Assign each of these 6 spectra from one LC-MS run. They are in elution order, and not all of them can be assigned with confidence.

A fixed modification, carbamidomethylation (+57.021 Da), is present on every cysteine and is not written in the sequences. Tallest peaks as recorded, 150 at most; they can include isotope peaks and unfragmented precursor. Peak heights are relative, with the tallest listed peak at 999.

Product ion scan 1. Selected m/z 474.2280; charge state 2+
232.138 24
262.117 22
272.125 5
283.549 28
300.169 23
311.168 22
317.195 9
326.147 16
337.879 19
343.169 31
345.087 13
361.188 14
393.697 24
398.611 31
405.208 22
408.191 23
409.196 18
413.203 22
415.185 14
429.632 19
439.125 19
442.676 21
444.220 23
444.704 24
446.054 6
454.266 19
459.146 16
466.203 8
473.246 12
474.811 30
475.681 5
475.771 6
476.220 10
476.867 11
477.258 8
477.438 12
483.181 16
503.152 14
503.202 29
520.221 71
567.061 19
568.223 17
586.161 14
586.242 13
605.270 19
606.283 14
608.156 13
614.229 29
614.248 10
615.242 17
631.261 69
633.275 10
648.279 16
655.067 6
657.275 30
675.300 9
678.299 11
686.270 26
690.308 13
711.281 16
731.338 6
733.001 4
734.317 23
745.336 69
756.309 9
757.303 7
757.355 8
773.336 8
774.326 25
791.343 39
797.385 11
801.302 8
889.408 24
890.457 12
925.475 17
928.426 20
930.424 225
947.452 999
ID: RGECQAAR, 0.90
Matched intensity: 15%
Source protein: L-lactate dehydrogenase (lldD, B8H3Q5)
Position in protein: 87-94
Order not fixed by the main ion series: none
Peak identities:
| m/z | ion |
|---|---|
| 317.195 | y3+ +AAR |
| 605.270 | y5+ +CQ |
| 734.317 | y6+ +E |
| 791.343 | y7+ +G |
| 343.169 | b3+ +RGE |
| 503.202 | b4+ +C |
| 631.261 | b5+ +Q |
| 773.336 | b7+ +AA |
| 300.169 | y3-NH3+ |
| 774.326 | y7-NH3+ |
| 326.147 | b3-NH3+ |
| 614.229 | b5-NH3+ |
| 756.309 | b7-NH3+ |
| 745.336 | a7+ |

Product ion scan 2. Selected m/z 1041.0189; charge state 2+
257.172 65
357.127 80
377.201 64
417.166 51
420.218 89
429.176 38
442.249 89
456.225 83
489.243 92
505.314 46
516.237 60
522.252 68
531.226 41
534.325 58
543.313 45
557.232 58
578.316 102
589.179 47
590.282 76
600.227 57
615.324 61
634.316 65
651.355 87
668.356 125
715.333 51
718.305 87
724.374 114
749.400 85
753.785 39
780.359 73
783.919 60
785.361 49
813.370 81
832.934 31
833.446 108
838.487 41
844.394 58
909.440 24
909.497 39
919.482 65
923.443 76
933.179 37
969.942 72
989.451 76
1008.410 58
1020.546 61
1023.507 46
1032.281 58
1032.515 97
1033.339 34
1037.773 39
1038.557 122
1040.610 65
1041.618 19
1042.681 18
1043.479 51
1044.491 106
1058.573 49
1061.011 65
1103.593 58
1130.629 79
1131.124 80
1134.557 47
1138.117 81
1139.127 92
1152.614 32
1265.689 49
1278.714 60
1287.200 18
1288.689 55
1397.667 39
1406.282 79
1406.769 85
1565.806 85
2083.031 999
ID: EASEVTQALDQAGIKYETK, 0.90
Matched intensity: 18%
Source protein: Flagellar M-ring protein (fliF, Q04954)
Position in protein: 35-53
Order not fixed by the main ion series: E1-E4, T6-A8, L9-D10, A12-I14, K15-Y16, E17-K19
Peak identities:
| m/z | ion |
|---|---|
| 377.201 | y3+ +ETK |
| 668.356 | y5+ +KY |
| 909.497 | y8+ +AGI |
| 1265.689 | y11+ +LDQ |
| 1565.806 | y14+ +TQA |
| 832.934 | y15++ +V |
| 417.166 | b4+ |
| 516.237 | b5+ +V |
| 1044.491 | b10+ |
| 522.252 | y4-H2O+ |
| 1020.546 | y9-NH3+ |
| 1134.557 | y10-H2O+ |
| 724.374 | y13-NH3++ |
| 844.394 | b16-NH3++ |
| 1032.515 | prec-NH3++ |

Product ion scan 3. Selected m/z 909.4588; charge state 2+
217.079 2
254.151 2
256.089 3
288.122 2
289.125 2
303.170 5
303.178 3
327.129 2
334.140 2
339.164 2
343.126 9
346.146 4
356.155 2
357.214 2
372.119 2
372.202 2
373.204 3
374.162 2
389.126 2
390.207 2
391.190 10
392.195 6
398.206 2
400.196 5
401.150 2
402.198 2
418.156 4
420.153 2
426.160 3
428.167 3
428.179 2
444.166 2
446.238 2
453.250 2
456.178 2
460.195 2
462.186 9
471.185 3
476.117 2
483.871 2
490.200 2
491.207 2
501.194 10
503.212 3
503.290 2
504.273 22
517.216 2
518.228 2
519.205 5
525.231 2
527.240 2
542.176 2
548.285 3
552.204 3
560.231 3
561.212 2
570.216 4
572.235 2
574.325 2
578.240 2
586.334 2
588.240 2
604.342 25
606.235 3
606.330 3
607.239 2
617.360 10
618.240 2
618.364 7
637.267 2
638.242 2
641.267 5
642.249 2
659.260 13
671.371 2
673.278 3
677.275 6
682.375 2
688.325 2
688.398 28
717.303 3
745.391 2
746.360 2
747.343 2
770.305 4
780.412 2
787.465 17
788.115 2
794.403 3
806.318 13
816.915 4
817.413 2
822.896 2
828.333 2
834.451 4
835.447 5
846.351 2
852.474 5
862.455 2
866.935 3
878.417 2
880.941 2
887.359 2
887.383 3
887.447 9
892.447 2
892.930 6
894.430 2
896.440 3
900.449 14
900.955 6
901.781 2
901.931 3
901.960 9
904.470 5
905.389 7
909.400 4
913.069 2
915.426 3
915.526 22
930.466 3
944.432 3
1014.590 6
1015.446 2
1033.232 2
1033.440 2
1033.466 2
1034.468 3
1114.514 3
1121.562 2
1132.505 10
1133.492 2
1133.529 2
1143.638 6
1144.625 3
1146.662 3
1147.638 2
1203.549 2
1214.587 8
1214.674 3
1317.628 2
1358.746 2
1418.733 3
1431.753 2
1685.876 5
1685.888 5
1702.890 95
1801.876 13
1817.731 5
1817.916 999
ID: DQRPSISFPADLTSQR, 0.60
Peak identities:
| m/z | ion |
|---|---|
| 303.178 | y2+ +QR |
| 390.207 | y3+ +S |
| 604.342 | y5+ +LT |
| 887.447 | y8+ +PAD |
| 1121.562 | y10+ +SF |
| 1418.733 | y13+ +PSI |
| 1702.890 | y15+ +QR |
| 400.196 | b3+ +DQR |
| 1214.587 | b11+ |
| 586.334 | y5-H2O+ |
| 1685.876 | y15-NH3+ |
| 372.202 | a3+ |
| 900.449 | prec-H2O++ |
| 1817.916 | prec+ |
| 900.955 | prec-H2O++ M+1 |
Likely co-fragmented peptide: STGDTGSAEVQVAILSER/2 at m/z 910.45, with y3+ 391.190, b5+ 462.186, b6+ 519.205, b7+ 606.235, y5+ 617.360, b8+ 677.275, y6+ 688.398, y7+ 787.465, b9+ 806.318, b10+ 905.389, y8+ 915.526, y9+ 1014.590, b11+ 1033.440, b12+ 1132.505, y10+ 1143.638, b13+ 1203.549, y11+ 1214.674

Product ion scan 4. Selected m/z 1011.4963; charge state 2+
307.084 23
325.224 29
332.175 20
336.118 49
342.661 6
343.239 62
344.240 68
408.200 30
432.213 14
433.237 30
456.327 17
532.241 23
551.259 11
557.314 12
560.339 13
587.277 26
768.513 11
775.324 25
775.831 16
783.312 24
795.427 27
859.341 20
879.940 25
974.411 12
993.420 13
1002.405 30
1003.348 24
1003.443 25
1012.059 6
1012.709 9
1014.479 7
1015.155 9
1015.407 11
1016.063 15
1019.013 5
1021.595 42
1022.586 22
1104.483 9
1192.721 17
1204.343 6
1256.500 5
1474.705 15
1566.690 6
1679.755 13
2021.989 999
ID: YDGVLCMYHDQALIPVK, 0.90
Matched intensity: 68%
Source protein: 4-hydroxythreonine-4-phosphate dehydrogenase (pdxA, Q9A7N4)
Position in protein: 261-277
Order not fixed by the main ion series: Y1-G3, V4-L5, C6-Y8, H9-D10, Q11-L13, P15-K17
Peak identities:
| m/z | ion |
|---|---|
| 343.239 | y3+ +PVK |
| 456.327 | y4+ +I |
| 768.513 | y7+ +QAL |
| 1474.705 | y12+ |
| 336.118 | b3+ +YDG |
| 1002.405 | b8+ |
| 1566.690 | b13+ |
| 1679.755 | b14+ +I |
| 325.224 | y3-H2O+ |
| 775.324 | b13-NH3++ |
| 974.411 | a8+ |
| 2021.989 | prec+ |
| 775.831 | b13-NH3++ M+1 |

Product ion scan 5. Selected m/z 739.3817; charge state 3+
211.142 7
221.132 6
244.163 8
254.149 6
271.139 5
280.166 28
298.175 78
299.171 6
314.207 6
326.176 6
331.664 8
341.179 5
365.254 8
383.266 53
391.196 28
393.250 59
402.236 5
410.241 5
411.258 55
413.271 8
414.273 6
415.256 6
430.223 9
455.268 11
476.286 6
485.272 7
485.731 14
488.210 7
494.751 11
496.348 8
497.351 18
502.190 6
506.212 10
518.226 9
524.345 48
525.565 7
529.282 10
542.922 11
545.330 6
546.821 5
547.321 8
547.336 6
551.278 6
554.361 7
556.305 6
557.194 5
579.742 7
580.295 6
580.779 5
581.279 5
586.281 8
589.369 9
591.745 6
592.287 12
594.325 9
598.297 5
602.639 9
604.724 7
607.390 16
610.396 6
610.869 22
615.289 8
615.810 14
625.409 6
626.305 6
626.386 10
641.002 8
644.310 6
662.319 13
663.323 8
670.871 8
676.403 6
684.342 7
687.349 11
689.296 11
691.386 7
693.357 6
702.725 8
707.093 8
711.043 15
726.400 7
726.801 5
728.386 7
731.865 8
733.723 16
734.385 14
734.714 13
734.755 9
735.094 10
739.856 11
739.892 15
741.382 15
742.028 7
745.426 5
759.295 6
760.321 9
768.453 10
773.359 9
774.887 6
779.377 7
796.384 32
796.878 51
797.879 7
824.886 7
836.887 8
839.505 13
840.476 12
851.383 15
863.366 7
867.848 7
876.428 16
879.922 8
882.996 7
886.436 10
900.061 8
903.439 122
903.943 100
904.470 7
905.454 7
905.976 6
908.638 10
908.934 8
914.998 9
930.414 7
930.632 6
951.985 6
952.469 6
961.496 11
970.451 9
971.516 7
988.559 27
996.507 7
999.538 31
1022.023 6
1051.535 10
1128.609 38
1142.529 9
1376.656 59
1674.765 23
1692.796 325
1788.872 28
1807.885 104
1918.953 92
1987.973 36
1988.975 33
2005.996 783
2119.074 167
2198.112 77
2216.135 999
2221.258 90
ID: PLSIITNTFAGNPLDRDSER, 0.90
Matched intensity: 72%
Source protein: NAD(+) diphosphatase (CCNA_00267, A0A0H3C5J2)
Position in protein: 2-21
Order not fixed by the main ion series: N7-T8, A10-G11, N12-D15, S18-R20
Peak identities:
| m/z | ion |
|---|---|
| 391.196 | y3+ +SER |
| 506.212 | y4+ +D |
| 662.319 | y5+ +R |
| 331.664 | y5++ |
| 551.278 | y9++ |
| 615.289 | y11++ +AG |
| 1376.656 | y12+ +F |
| 796.384 | y14++ +NT |
| 1692.796 | y15+ +T |
| 903.439 | y16++ +I |
| 1918.953 | y17+ +I |
| 2005.996 | y18+ +S |
| 2119.074 | y19+ +L |
| 211.142 | b2+ +PL |
| 298.175 | b3+ +S |
| 411.258 | b4+ +I |
| 524.345 | b5+ +I |
| 840.476 | b8+ +TNT |
| 488.210 | y4-H2O+ |
| 644.310 | y5-H2O+ |
| 760.321 | y6-NH3+ |
| 970.451 | y8-NH3+ |
| 485.731 | y8-NH3++ |
| 1674.765 | y15-H2O+ |
| 1788.872 | y16-NH3+ |
| 1987.973 | y18-H2O+ |
| 1051.535 | y19-NH3++ |
| 280.166 | b3-H2O+ |
| 393.250 | b4-H2O+ |
| 607.390 | b6-H2O+ |
| 904.470 | b17-H2O++ |
| 383.266 | a4+ |
| 496.348 | a5+ |
| 2216.135 | prec+ |
| 314.207 | LSI internal |
| 415.256 | SIIT internal |
| 663.323 | y5+ M+1 |
| 903.943 | y16++ M+1 |
| 1988.975 | y18-H2O+ M+1 |

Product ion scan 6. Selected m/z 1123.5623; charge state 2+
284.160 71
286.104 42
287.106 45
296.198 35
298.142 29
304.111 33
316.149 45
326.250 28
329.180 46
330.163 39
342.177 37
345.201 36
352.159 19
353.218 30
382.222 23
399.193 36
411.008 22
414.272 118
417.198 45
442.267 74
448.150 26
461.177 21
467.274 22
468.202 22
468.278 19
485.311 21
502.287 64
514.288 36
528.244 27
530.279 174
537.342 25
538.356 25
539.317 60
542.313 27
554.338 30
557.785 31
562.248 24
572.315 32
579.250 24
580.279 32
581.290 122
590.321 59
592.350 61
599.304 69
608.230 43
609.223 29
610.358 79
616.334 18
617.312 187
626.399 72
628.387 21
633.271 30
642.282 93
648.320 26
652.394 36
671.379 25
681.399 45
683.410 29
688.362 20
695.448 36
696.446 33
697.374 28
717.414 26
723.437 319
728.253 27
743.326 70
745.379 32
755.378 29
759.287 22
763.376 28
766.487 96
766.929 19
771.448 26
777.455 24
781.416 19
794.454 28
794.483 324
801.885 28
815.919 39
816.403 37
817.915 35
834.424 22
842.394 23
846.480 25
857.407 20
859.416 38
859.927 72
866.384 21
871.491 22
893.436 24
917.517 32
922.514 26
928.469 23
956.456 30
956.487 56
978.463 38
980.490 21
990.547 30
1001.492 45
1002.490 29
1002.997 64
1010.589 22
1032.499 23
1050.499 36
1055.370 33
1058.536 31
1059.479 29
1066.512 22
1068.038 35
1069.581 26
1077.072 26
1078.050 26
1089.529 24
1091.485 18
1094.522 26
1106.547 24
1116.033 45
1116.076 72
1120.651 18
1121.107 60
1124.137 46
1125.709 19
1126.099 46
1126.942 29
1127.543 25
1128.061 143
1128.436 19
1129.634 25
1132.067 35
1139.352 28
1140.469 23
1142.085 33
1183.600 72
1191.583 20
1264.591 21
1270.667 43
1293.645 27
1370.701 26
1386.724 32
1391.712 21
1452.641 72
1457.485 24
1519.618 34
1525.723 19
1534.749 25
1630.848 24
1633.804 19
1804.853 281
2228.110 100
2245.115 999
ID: LASGLPALAPCTPTGCMM[+15.9949]LIR, 0.50; else LASGLPALAPCTPTGCM[+15.9949]MLIR, 0.40
Same sequence; the site is what is uncertain.
Source protein: Bifunctional protein FolD (folD, B8H4A3)
Position in protein: 132-152
Peak identities for the leading candidate:
| m/z | ion |
|---|---|
| 1094.522 | y9+ |
| 1452.641 | y12+ +PCT |
| 1804.853 | y16+ |
| 329.180 | b4+ |
| 442.267 | b5+ +L |
| 539.317 | b6+ +P |
| 610.358 | b7+ +A |
| 723.437 | b8+ +L |
| 794.483 | b9+ +A |
| 592.350 | b7-H2O+ |
| 414.272 | a5+ |
| 695.448 | a8+ |
| 353.218 | PALA internal |
| 696.446 | a8+ M+1 |

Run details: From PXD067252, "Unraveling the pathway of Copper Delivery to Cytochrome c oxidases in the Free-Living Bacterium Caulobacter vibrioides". The sample derives from Caulobacter vibrioides NA1000. The sample: strain: NA1000; material: whole cells. Digestion enzyme: trypsin. Mass spectrometer: timsTOF Pro.